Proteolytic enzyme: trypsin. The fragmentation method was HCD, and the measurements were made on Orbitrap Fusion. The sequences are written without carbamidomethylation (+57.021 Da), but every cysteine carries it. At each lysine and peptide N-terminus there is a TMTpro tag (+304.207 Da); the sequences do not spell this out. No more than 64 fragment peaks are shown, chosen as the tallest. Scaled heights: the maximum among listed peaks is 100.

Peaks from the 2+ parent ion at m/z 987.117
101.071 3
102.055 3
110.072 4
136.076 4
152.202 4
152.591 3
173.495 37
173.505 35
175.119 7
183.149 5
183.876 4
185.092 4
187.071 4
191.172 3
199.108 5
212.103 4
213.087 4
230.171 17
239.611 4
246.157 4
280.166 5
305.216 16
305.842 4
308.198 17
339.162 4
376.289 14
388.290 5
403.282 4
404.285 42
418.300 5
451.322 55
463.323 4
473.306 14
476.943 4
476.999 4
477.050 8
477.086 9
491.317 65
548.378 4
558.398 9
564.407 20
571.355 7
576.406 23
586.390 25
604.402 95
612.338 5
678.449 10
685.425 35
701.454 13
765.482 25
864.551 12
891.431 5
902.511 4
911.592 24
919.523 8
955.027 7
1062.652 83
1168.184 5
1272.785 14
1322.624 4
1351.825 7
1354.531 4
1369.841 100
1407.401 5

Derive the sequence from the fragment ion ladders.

The precursor's neutral mass is 1972.219 Da, given m/z 987.117 and charge 2+.

We read the y series from the C-terminus, starting from water plus a proton (19.018):
y1 451.322: +432.304 = K(+304.21)
y2 564.407: +113.085 = L/I
y3 678.449: +114.042 = N
y4 765.482: +87.033 = S
y5 864.551: +99.069 = V
y7 1062.652: +198.101 = a gap that could be P + T
y9 1272.785: +210.133 = a gap that could be L/I + P
y10 1369.841: +97.056 = P
Remainder from the last y ion to MH+: 603.39 = a gap that could be L/I + W, after taking off the terminal +304.21

b ions in order from the N-terminus, measured from a proton (1.007):
b1 404.285: +403.278 = V with the terminal +304.21
b2 491.317: +87.032 = S
b3 604.402: +113.085 = L/I
b4 701.454: +97.052 = P
b6 911.592: +210.138 = a gap that could be L/I + P

The steps fix VSLP(210.138 Da)(198.101 Da)VSNLK, where a mass stands for residues that they leave open. I and L are not distinguished.

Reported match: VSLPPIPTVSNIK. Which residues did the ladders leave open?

PI accounts for the 210.138 gap (calc. 210.137).
PT accounts for the 198.101 gap (calc. 198.100).
Total: 1972.222 Da calculated, 1972.219 Da from the precursor.

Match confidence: very high, 99%
What each peak is:
1369.841: y10
604.402: b3
1062.652: y7
491.317: b2
451.322: y1
404.285: b1
685.425: y10 2+
765.482: y4
586.390: b3-H2O
911.592: b6
576.406: a3
564.407: y2
308.198: internal LPP
305.216: cleaved tag
473.306: b2-H2O
1272.785: y9
376.289: a1
701.454: b4
864.551: y5
678.449: y3
1351.825: y10-H2O
612.338: internal PTVSNI
199.108: internal PT
463.323: a2